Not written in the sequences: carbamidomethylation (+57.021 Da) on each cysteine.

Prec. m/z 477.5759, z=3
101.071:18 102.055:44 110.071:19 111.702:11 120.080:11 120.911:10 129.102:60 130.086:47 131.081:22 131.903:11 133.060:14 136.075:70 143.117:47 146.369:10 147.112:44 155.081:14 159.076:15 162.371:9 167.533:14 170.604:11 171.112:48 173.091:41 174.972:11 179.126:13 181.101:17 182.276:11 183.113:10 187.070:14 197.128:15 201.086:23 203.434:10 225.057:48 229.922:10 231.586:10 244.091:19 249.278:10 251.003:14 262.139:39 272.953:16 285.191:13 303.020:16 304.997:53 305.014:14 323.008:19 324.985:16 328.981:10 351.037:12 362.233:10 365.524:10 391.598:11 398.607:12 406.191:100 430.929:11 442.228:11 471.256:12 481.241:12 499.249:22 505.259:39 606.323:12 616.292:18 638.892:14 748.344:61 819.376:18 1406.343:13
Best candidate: VAEAAGLADQVSGDK (very strong)
Calculated mass: 1429.7049 Da | Mass error: +0.7 ppm | Source protein: BMA-ICD-2, isoform b (bma-icd-2, A0A0J9XPL1) | Position in protein: 57-71 | Protein's organism: Brugia malayi | Order not fixed by the main ion series: V1-A2, E3-A5, D9-Q10, S12-G13
Peak assignments: 147.11 = y(1), 262.14 = y(2), 406.19 = y(4), 505.26 = y(5), 748.34 = y(7), 819.38 = y(8), 171.11 = b(2), 442.23 = b(5), 499.25 = b(6), 129.10 = y(1)-H2O, 130.09 = y(1)-NH3, 616.29 = y(6)-NH3, 481.24 = b(6)-H2O, 143.12 = a(2), 471.26 = a(6), 101.07 = imm(Q), 102.06 = imm(E)

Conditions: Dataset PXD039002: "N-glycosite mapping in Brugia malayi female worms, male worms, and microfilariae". Taxon: Brugia malayi. Experimental condition: material: whole worms; time: adult female; treatment: PNGase F deglycosylation in 18O water; extract: total tryptic peptides (no enrichment). The sample was digested using trypsin. For these measurements the instrument was Q Exactive and fragmentation was done by HCD.